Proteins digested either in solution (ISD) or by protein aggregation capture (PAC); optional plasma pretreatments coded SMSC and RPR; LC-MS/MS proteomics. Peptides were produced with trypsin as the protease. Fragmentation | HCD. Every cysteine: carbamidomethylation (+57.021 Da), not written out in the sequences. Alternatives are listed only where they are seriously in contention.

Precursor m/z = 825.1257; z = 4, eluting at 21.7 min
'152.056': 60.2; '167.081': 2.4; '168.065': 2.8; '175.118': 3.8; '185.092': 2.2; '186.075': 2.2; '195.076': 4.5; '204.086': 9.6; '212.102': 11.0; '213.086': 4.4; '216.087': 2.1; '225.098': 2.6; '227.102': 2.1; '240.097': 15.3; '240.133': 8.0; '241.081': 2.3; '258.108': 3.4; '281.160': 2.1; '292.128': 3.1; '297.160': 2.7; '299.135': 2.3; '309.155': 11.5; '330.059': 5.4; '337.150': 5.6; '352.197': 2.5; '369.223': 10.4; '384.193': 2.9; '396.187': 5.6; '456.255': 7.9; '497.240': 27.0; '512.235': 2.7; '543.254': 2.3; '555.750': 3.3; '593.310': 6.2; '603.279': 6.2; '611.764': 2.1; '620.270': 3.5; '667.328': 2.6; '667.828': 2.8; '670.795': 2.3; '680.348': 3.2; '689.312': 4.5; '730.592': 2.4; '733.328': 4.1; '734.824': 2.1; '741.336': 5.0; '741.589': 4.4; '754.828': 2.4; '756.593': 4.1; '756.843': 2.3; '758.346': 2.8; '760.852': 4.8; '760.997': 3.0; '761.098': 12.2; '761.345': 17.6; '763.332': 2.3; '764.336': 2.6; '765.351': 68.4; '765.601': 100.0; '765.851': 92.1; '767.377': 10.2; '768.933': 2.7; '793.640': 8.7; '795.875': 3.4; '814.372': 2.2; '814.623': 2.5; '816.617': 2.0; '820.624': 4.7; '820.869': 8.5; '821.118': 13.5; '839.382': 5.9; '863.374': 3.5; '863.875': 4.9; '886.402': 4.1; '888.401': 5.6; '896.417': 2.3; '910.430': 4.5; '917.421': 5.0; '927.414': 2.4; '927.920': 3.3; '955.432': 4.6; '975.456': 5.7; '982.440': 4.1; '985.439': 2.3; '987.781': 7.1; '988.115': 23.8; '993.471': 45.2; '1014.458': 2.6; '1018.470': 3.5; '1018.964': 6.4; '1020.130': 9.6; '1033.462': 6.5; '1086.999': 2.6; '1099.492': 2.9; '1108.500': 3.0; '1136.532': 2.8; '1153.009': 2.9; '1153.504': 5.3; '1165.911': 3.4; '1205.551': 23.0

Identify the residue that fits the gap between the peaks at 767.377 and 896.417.
The observed gap, 129.040, agrees with the residue mass of glutamate (E), 129.043.

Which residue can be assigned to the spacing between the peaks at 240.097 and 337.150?
Gap: 97.053 | Match: proline (P) | Residue mass: 97.053

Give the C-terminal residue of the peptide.
Arginine, written R.

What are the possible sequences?
(-17.03)-QQPPNSFSQQHSETQGAEKPDPESSHSPPR
Confidence: confident, 99%
Alternatives: none in contention

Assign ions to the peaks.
[(175.118, "y1"), (212.102, "a2"), (240.097, "b2"), (258.108, "int GAE"), (297.160, "y5^2"), (299.135, "int PNS"), (309.155, "a3"), (337.150, "b3"), (352.197, "y3-17"), (369.223, "y3"), (384.193, "y7^2"), (396.187, "int PPNS"), (456.255, "y4"), (497.240, "y9^2"), (543.254, "int PPNSF"), (593.310, "y5"), (603.279, "y11^2"), (667.328, "y12^2"), (667.828, "y12^2 isotope"), (680.348, "y6"), (764.336, "b7-18"), (765.351, "y28^4"), (765.601, "y28^4 isotope"), (765.851, "y28^4 2nd isotope"), (767.377, "y7"), (795.875, "y15^2"), (820.624, "prec-18^4"), (820.869, "prec-17^4"), (821.118, "prec-17^4 isotope"), (839.382, "y23^3"), (888.401, "y24^3"), (896.417, "y8"), (910.430, "y17^2"), (917.421, "y25^3"), (955.432, "y26^3"), (975.456, "y9-18"), (987.781, "y27^3"), (988.115, "y27^3 isotope"), (993.471, "y9"), (1018.470, "y19^2"), (1018.964, "y19^2 isotope"), (1020.130, "y28^3"), (1086.999, "y20^2"), (1108.500, "y10"), (1153.009, "b21^2"), (1153.504, "b21^2 isotope"), (1205.551, "y11")]